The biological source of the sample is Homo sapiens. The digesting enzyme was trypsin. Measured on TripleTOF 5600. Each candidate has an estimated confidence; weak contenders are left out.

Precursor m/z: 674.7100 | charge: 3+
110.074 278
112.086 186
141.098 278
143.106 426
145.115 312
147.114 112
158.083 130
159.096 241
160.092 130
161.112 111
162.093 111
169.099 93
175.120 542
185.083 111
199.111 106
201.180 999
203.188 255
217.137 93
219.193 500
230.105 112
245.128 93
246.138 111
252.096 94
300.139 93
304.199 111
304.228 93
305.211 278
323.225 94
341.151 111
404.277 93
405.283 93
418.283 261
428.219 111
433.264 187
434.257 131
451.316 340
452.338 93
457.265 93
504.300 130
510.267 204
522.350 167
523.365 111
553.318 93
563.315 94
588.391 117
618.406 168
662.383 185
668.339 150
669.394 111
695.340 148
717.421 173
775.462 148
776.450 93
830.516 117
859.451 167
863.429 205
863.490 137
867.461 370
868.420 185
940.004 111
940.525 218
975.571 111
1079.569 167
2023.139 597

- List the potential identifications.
  [iTRAQ8plex]-QASALIDRPAPFFER - very high, 99%

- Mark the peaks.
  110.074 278 unassigned
112.086 186 imm(R-17)
141.098 278 unassigned
143.106 426 unassigned
145.115 312 unassigned
147.114 112 unassigned
158.083 130 unassigned
159.096 241 unassigned
160.092 130 unassigned
161.112 111 unassigned
162.093 111 unassigned
169.099 93 unassigned
175.120 542 y1
185.083 111 unassigned
199.111 106 unassigned
201.180 999 unassigned
203.188 255 unassigned
217.137 93 unassigned
219.193 500 unassigned
230.105 112 unassigned
245.128 93 unassigned
246.138 111 unassigned
252.096 94 unassigned
300.139 93 unassigned
304.199 111 unassigned
304.228 93 unassigned
305.211 278 unassigned
323.225 94 unassigned
341.151 111 unassigned
404.277 93 unassigned
405.283 93 unassigned
418.283 261 unassigned
428.219 111 unassigned
433.264 187 b1
434.257 131 unassigned
451.316 340 unassigned
452.338 93 unassigned
457.265 93 unassigned
504.300 130 b2
510.267 204 y8(2+)
522.350 167 unassigned
523.365 111 unassigned
553.318 93 unassigned
563.315 94 unassigned
588.391 117 unassigned
618.406 168 unassigned
662.383 185 unassigned
668.339 150 unassigned
669.394 111 unassigned
695.340 148 y5
717.421 173 unassigned
775.462 148 b5
776.450 93 unassigned
830.516 117 unassigned
859.451 167 unassigned
863.429 205 y7
863.490 137 unassigned
867.461 370 unassigned
868.420 185 unassigned
940.004 111 unassigned
940.525 218 unassigned
975.571 111 unassigned
1079.569 167 unassigned
2023.139 597 unassigned

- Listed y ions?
  y1, y5, y7 and y8.

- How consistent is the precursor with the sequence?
  The computed m/z is 674.7073; the error is therefore +4.0 ppm.

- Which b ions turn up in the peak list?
  b1, b2 and b5.

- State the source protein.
  Band 4.1-like protein 1 (EPB41L1, Q9H4G0), residues 405 to 419.